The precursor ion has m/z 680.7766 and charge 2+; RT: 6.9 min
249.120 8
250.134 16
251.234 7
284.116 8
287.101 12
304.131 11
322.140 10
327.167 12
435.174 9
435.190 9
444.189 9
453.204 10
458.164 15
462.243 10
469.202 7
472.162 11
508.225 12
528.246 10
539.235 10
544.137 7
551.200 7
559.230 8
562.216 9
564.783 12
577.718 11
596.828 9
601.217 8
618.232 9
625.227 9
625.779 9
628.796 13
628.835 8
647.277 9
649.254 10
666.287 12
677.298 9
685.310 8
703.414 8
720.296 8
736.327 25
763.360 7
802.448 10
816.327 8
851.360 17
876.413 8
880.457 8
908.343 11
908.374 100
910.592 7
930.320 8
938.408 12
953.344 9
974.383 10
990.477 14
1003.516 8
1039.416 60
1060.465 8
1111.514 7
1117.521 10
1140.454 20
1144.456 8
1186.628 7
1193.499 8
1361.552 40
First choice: [Carbamidomethyl]-YTMGDAPDYDR
Conf.: 85%
Other candidates: n/a
Calculated monoisotopic mass: 1359.5401 Da | Error: -1.1 ppm | Bond coverage: 6 of 10 | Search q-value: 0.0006 | Observed mass: 1359.539 Da | Residues whose order the peaks leave open: A6-D8, Y9-R11
Fragment ions: 304.131 -> b2-H2O, 322.140 -> b2, 435.174 -> b3-H2O, 453.204 -> y3, 562.216 -> y10-NH3 2+, 625.227 -> b5, 647.277 -> y5-H2O, 736.327 -> y6, 851.360 -> y7, 908.343 -> b8, 908.374 -> y8, 1039.416 -> y9, 1140.454 -> y10

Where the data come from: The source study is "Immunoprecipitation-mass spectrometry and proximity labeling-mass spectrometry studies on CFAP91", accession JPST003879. The sample was taken from Mus musculus. Experimental condition: method: nanoLC-MS/MS, timsTOF Pro. Protease used: trypsin.